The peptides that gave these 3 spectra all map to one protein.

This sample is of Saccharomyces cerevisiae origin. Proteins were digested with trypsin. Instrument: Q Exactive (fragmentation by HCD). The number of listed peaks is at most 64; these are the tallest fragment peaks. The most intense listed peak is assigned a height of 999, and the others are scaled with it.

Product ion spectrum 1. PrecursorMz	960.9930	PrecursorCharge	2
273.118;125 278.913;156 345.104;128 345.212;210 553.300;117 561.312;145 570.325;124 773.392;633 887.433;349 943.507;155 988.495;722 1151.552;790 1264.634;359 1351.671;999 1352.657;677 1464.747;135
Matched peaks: 1351.671 [y11] | 1151.552 [y9] | 988.495 [y8] | 773.392 [y6] | 1264.634 [y10] | 887.433 [y7] | 561.312 [y4] | 1464.747 [y12] | 273.118 [internal TGN] | 570.325 [b6] | 553.300 [b6-NH3]
Peptide candidates:
  LATGNISLYTNPDTVWR (confidence 0.99)

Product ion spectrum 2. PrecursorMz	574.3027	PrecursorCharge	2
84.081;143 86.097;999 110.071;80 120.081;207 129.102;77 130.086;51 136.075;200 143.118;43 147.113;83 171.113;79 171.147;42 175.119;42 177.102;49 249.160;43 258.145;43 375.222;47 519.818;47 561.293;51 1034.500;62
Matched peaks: 86.097 [L/I immonium] | 84.081 [K-NH3 immonium] | 147.113 [y1] | 171.113 [b2] | 129.102 [y1-H2O] | 1034.500 [y9] | 561.293 [y4] | 130.086 [y1-NH3] | 375.222 [y3] | 258.145 [b3] | 143.118 [a2]
Peptide candidates:
  IGSDTLWVEK (confidence 0.99)

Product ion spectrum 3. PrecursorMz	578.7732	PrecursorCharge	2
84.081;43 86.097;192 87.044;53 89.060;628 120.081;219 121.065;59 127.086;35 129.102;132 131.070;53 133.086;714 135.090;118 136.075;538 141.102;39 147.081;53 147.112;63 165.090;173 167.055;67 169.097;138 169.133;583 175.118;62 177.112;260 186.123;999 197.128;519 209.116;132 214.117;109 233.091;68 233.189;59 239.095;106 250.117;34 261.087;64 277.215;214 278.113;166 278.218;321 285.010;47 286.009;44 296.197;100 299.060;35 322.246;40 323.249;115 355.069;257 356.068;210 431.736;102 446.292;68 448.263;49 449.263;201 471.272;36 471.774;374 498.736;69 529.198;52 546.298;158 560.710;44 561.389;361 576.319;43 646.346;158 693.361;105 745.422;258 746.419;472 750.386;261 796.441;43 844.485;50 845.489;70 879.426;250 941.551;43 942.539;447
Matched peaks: 136.075 [Y immonium] | 750.386 [y7] | 879.426 [y8] | 120.081 [F immonium] | 278.113 [b2] | 546.298 [y5] | 693.361 [y6] | 261.087 [b2-NH3] | 175.118 [y1] | 250.117 [a2]
Peptide candidates:
  YNEGFSNAVR (confidence 0.99)

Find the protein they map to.
Chromosome transmission fidelity protein 18 (CTF18, P49956).

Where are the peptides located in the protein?
LATGNISLYTNPDTVWR (58-74), IGSDTLWVEK (110-119), YNEGFSNAVR (722-731).

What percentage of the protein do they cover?
Covered: 37 of 741 residues = 5%.